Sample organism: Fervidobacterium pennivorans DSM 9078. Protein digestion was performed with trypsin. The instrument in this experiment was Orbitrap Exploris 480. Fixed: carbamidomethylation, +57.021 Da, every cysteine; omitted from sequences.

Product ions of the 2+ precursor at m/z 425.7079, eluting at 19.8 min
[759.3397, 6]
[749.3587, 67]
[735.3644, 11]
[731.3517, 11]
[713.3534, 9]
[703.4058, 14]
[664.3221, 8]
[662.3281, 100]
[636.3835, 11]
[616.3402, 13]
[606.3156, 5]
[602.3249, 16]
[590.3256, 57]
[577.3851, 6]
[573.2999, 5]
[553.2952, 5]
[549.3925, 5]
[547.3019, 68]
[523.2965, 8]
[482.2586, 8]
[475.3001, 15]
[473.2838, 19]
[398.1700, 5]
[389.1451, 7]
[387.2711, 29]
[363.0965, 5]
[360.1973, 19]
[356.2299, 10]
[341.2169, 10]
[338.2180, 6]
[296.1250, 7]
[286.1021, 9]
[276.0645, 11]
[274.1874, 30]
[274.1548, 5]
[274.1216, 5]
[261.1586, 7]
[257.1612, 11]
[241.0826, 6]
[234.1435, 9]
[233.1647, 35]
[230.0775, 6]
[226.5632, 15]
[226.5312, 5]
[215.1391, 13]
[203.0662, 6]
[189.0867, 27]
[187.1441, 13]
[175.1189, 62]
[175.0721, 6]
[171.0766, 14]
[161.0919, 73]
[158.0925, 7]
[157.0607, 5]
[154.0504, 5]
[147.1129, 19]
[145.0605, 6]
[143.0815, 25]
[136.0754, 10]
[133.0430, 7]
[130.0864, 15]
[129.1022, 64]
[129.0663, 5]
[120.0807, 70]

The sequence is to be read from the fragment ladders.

A precursor at m/z 425.7079 with charge 2+ means a neutral mass of 849.401 Da.

The y-ion series, read from the C-terminus, with a start of 19.018 (water plus a proton):
y1 175.1189: +156.1011 = R
y2 274.1874: +99.0685 = V
y3 387.2711: +113.0837 = L/I
y4 547.3019: +160.0308 = C(+57.02)
y5 662.3281: +115.0262 = D
y6 749.3587: +87.0306 = S
The whole peptide (MH+) lies 101.05 above the last y ion, matching T

This spectrum was matched to TSDCIVR, which has a computed mass of 849.401 Da. These steps cannot tell L from I.

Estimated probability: 99%
Labelled peaks:
175.1189 y1
274.1874 y2
387.2711 y3
547.3019 y4
274.1548 y4^2
662.3281 y5
749.3587 y6
189.0867 b2
158.0925 y1-17
257.1612 y2-17
731.3517 y6-18
171.0766 b2-18
286.1021 b3-18
161.0919 a2
175.0721 int. SD-28
203.0662 int. SD
274.1216 int. CI
276.0645 int. DC
363.0965 int. SDC
133.0430 imm. C(cam)